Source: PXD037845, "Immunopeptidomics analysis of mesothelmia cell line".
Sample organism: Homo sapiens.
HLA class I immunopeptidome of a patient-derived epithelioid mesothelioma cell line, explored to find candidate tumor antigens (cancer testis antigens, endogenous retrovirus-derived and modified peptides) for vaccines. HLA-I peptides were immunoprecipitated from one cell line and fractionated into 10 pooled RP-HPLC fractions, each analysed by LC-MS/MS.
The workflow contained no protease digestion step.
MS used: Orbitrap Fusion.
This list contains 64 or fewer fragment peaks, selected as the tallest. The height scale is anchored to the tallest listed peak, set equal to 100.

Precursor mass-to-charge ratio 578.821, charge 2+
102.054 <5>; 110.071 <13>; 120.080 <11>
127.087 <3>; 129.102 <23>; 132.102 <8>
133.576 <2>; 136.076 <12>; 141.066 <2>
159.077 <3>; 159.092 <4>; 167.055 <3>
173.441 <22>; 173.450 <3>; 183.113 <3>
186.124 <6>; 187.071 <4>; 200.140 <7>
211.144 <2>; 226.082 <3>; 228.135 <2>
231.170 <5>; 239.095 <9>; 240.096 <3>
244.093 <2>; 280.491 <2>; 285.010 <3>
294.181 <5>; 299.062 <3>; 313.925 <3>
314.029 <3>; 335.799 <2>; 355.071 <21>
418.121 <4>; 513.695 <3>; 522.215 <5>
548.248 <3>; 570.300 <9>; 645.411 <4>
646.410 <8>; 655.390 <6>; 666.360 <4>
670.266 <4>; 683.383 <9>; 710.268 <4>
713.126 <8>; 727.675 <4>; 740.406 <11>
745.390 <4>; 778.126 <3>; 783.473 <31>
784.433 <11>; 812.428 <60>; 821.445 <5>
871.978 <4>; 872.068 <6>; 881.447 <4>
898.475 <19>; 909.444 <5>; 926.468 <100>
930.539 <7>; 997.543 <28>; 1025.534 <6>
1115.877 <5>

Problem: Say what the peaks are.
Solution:
* 132.102 = y_1 +I
* 231.170 = y_2 +V
* 187.071 = b_2 +GE
* 570.300 = b_5 +IRN
* 683.383 = b_6 +L
* 812.428 = b_7 +E
* 926.468 = b_8 +N
* 1025.534 = b_9 +V
* 666.360 = b_6-NH3
* 909.444 = b_8-NH3
* 159.077 = a_2
* 655.390 = a_6
* 784.433 = a_7
* 898.475 = a_8
* 997.543 = a_9
* 102.054 = E immonium

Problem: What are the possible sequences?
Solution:
1. GEIRNLENVI, 0.99

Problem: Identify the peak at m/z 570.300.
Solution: The peak at m/z 570.300 comes from b_5, that is, the first 5 residues (GEIRN), charge 1+.